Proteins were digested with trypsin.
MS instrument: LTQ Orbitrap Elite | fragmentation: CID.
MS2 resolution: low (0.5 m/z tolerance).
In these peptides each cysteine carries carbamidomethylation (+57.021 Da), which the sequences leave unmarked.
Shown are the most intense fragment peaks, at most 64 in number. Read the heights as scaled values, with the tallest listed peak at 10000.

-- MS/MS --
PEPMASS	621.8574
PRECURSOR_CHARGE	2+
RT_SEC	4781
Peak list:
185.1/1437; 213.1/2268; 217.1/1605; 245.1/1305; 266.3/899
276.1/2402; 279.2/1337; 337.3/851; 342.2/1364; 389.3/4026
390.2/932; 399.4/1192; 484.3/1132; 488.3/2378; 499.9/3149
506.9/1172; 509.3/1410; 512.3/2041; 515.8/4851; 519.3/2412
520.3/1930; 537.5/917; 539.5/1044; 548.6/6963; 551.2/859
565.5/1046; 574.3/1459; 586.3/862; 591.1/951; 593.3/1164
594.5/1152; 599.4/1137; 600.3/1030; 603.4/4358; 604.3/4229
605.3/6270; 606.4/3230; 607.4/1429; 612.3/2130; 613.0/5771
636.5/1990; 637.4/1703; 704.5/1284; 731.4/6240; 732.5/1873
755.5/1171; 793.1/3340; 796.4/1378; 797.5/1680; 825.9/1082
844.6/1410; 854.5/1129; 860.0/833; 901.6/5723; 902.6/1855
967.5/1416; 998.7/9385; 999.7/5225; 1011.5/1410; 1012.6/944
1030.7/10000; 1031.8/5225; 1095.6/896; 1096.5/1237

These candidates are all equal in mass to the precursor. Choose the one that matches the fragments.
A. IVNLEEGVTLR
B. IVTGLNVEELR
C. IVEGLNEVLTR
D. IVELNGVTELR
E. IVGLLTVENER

Selected: C, IVEGLNEVLTR. Count of matched b and y ions: 9 for A, 5 for B, 16 for C, 7 for D and 6 for E.

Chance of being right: 99%
Fragment assignments: 185.1 [a2]; 213.1 [b2]; 276.1 [y2]; 342.2 [b3]; 389.3 [y3]; 390.2 [y3 isotope]; 488.3 [y4]; 512.3 [b5]; 515.8 [y9 2+]; 565.5 [y10 2+]; 613.0 [prec-H2O 2+]; 731.4 [y6]; 732.5 [y6 isotope]; 755.5 [b7]; 844.6 [y7]; 854.5 [b8]; 901.6 [y8]; 902.6 [y8 isotope]; 967.5 [b9]; 1030.7 [y9]; 1031.8 [y9 isotope]